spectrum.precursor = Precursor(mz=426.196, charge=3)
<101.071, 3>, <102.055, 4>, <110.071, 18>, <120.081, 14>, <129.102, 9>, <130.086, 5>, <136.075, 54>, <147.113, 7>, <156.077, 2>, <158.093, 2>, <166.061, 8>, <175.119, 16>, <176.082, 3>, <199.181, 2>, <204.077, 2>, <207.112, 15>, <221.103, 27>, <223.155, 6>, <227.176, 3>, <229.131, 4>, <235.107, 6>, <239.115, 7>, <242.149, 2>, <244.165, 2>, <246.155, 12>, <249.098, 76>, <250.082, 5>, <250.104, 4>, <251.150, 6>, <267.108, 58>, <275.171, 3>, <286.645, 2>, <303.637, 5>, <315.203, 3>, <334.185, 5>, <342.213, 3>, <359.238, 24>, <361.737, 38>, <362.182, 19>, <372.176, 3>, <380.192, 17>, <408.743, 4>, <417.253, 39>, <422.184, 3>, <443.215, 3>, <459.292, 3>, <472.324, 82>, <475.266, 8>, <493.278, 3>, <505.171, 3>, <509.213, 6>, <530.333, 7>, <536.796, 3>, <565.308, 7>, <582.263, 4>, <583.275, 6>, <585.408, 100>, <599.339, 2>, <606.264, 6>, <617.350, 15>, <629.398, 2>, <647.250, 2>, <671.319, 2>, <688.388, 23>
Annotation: 175.119 is y1 +R; 422.184 is y3 +C(cam)S; 509.213 is y4 +S; 606.264 is y5 +P; 303.637 is y5++; 671.319 is b6; 158.093 is y1-NH3; 582.263 is b5-H2O; 110.071 is immonium H; 120.081 is immonium F
Plausible peptides:
  DIHSFAPSC(cam)SR, 90%
Chemical formula: C53H81N17O18S; Calculated monoisotopic mass: 1275.5666 Da; Backbone bonds with an ion: 4 of 10; Measured neutral mass: 1275.566 Da; Order not fixed by the main ion series: D1-A6, C9-S10
Probable co-eluting peptide: QSC(cam)EAAVAAIQK [z=3] - 147.113 is y1; 275.171 is y2; 459.292 is y4; 505.171 is b4; 530.333 is y5; 629.398 is y6; 647.250 is b6

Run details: The proteins underwent trypsin digestion. For these measurements the instrument was Orbitrap Exploris 480 and fragmentation was done by HCD.